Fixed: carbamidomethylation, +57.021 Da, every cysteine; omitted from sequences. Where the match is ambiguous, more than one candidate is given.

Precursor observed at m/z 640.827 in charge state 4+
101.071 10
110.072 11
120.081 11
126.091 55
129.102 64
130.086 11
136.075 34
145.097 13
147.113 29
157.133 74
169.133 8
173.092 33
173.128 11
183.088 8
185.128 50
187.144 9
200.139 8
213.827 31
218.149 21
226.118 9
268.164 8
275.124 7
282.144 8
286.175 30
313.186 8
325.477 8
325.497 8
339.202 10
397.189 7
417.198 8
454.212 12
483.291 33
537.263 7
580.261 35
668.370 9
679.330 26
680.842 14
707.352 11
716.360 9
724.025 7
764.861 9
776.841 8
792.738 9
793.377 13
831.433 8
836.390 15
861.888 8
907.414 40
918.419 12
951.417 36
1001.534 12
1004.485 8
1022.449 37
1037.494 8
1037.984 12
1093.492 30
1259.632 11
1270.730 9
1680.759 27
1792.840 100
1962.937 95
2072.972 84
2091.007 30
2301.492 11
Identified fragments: 147.113 -> y1; 707.352 -> y6; 836.390 -> y7; 951.417 -> y8; 1022.449 -> y9; 1093.492 -> y10; 1792.840 -> y16; 1962.937 -> y17; 2091.007 -> y18; 185.128 -> b2; 286.175 -> b3; 129.102 -> y1-H2O; 130.086 -> y1-NH3; 2072.972 -> y18-H2O; 1037.494 -> y18-NH3^2; 268.164 -> b3-H2O; 339.202 -> b4-H2O; 157.133 -> a2; 145.097 -> internal-AT-CO; 173.092 -> internal-AT; 200.139 -> internal-KA; 313.186 -> internal-ALQ; 483.291 -> internal-ALQK[+42.0106]; 101.071 -> immonium Q; 126.091 -> immonium K(ac)-NH3
Best match: LATALQK[+42.0106]LEEAEKAADESERGMK
Certainty: 55%
Not ruled out: LATALQKLEEAEK[+42.0106]AADESERGMK [45%]
The peaks do not settle the modification site.
Precursor neutral mass: 2559.279 Da

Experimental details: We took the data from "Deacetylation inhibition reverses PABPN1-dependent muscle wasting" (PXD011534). The sample is from Mus musculus. Proteins were digested with trypsin. Source instrument: Q Exactive.